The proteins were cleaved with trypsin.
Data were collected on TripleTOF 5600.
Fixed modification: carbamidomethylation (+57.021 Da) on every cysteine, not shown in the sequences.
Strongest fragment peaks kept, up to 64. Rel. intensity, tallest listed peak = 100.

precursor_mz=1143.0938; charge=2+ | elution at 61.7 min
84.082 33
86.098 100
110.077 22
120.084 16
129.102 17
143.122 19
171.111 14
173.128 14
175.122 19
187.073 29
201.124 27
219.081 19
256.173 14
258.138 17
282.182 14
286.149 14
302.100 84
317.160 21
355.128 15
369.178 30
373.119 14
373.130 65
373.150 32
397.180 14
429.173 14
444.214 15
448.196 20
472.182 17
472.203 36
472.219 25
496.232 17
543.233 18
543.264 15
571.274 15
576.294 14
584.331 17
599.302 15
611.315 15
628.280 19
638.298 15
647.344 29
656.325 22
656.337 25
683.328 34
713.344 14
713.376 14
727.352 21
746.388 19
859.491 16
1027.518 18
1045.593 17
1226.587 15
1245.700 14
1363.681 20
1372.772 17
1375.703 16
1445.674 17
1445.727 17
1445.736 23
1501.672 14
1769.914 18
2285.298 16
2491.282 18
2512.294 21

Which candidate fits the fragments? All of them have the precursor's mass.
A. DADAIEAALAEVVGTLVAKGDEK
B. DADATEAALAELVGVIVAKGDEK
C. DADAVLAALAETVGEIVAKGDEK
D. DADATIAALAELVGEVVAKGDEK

DADAVLAALAETVGEIVAKGDEK, listed as C. b and y ions matched to peaks: 7 for A, 7 for B, 11 for C and 6 for D.

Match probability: 0.99
Matched peaks: 448.196 [y(4)]; 576.294 [y(5)]; 647.344 [y(6)]; 859.491 [y(8)]; 1445.736 [y(14)]; 187.073 [b(2)]; 302.100 [b(3)]; 373.130 [b(4)]; 472.203 [b(5)]; 656.325 [b(7)]; 727.352 [b(8)]; 129.102 [y(1)-H2O]; 355.128 [b(4)-H2O]; 84.082 [imm. K-NH3]; 86.098 [imm. L/I]